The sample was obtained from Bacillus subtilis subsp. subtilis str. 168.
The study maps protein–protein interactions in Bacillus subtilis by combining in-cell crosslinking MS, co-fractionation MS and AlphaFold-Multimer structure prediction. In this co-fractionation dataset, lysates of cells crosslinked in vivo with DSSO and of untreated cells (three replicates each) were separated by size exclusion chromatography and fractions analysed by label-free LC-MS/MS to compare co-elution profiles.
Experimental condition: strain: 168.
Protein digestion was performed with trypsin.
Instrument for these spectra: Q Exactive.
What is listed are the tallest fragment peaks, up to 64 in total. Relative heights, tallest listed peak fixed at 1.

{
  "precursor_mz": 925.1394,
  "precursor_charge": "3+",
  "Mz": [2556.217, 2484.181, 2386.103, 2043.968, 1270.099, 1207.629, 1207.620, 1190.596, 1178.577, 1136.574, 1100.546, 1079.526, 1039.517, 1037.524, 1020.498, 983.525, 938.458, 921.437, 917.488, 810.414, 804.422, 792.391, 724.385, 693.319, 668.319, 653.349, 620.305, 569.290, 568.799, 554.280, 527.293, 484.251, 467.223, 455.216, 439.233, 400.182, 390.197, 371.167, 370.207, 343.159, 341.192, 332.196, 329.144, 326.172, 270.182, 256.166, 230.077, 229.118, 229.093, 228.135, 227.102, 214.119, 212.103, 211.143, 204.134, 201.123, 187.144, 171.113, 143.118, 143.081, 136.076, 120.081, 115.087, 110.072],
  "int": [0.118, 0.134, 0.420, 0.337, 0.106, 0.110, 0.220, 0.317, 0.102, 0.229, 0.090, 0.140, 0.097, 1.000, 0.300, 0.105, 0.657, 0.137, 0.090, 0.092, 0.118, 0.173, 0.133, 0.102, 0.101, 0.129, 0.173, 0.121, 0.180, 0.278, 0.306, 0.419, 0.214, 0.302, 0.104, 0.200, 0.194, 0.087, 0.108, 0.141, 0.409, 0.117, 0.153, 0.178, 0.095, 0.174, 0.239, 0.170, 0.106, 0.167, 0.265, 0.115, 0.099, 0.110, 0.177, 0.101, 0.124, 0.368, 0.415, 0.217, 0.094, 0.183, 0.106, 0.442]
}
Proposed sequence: ALFALDAPVSGGDIGAQN(+0.98)GTLAIMVGGEK
ID confidence: 55%
Other possibilities: another sequence or form (45%)
Neutral mass: 2772.396 Da
Explained peaks:
imm(F): 120.081
b3: 332.196
y4: 390.197
y6: 620.305
y8: 804.422
y20(2+): 938.458
y12: 1190.596